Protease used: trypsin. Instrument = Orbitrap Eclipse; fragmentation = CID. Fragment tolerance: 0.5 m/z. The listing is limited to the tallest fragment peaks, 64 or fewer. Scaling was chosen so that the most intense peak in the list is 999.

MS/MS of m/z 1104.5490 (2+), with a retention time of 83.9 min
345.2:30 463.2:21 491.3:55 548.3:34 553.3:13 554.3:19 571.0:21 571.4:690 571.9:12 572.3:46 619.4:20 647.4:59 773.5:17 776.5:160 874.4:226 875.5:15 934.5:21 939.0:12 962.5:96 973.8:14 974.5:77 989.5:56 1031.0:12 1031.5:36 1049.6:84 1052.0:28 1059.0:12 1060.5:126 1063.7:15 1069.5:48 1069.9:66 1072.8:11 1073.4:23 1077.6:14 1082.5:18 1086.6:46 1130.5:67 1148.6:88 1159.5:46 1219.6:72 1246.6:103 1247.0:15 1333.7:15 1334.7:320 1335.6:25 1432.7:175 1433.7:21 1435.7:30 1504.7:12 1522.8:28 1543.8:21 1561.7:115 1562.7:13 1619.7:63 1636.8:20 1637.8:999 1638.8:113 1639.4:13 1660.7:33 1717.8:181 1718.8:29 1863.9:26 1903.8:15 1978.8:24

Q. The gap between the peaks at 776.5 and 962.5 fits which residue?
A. A difference of 186.0 is observed; it matches tryptophan (W), residue mass 186.1.

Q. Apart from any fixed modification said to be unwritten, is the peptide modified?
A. Yes. The peptide carries the following: a TMTpro tag on the N-terminus.

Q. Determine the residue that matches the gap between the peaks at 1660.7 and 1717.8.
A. The spacing comes out at 57.1. That corresponds to glycine (G), residue mass 57.0.

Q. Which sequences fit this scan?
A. (tmtpro)-WGVEWSVADTSDPEAVR, 99%

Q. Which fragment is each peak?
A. y3+ = 345.2 | a1+ = 463.2 | b1+ = 491.3 | b2+ = 548.3 | y5-NH3+ = 554.3 | y5+ = 571.4 | a3+ = 619.4 | b3+ = 647.4 | b4+ = 776.5 | y8+ = 874.4 | y8+ 13C = 875.5 | a5+ = 934.5 | b5+ = 962.5 | y9+ = 989.5 | b6-H2O+ = 1031.5 | b6+ = 1049.6 | y10+ = 1060.5 | b7-H2O+ = 1130.5 | b7+ = 1148.6 | y11+ = 1159.5 | b8+ = 1219.6 | y12+ = 1246.6 | b9+ = 1334.7 | b9+ 13C = 1335.6 | y13+ = 1432.7 | y13+ 13C = 1433.7 | b10+ = 1435.7 | b11+ = 1522.8 | y14-H2O+ = 1543.8 | y14+ = 1561.7 | y14+ 13C = 1562.7 | b12-H2O+ = 1619.7 | b12+ = 1637.8 | b12+ 13C = 1638.8 | y15+ = 1660.7 | y16+ = 1717.8 | y16+ 13C = 1718.8 | b14+ = 1863.9

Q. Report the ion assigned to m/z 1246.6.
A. m/z 1246.6 is labelled y12+, which refers to the last 12 residues (SVADTSDPEAVR), charge 1+.

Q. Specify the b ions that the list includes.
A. b1, b2, b3, b4, b5, b6, b7, b8, b9, b10, b11, b12 and b14.